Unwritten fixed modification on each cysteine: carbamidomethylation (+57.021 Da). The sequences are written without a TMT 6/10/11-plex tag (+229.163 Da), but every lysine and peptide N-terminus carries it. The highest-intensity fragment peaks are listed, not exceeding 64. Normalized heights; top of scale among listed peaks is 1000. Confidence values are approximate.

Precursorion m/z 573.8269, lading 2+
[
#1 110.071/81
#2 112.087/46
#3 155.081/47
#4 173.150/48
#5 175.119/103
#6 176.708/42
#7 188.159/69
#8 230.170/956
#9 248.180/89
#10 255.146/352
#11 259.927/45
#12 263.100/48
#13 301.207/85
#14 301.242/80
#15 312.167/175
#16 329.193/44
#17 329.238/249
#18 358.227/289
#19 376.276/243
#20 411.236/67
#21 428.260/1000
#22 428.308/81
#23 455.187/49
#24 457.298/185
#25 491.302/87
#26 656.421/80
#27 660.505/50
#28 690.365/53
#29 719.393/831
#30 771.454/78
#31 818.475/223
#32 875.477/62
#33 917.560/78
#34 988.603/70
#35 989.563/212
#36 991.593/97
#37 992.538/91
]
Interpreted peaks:
m/z 112.087: R-NH3 immonium
m/z 155.081: GP internal
m/z 175.119: y1
m/z 230.170: cleaved tag
m/z 255.146: y2-NH3
m/z 263.100: FD internal
m/z 312.167: y3-NH3
m/z 329.193: y3
m/z 358.227: b1
m/z 411.236: y4-NH3
m/z 428.260: y4
m/z 457.298: b2
m/z 690.365: y6
m/z 719.393: b4
m/z 818.475: b5
m/z 875.477: b6
Best hit: QVFDVGPR
Probability: 0.99
Mods: only the fixed ones
Elemental formula: C49[13C]4H84N13[15N]O14
Error: -0.3 ppm
Cleavages seen: 6 of 7
Taxon: Homo sapiens
Order taken from the database: F3-D4

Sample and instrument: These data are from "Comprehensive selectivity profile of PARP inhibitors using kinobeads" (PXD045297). Source organism: Homo sapiens. Sample details: material: lysate mix of HEK293, K-562, HepG2 cells and placenta; method: kinobeads pull-down, TMT labelled. The digesting enzyme was trypsin.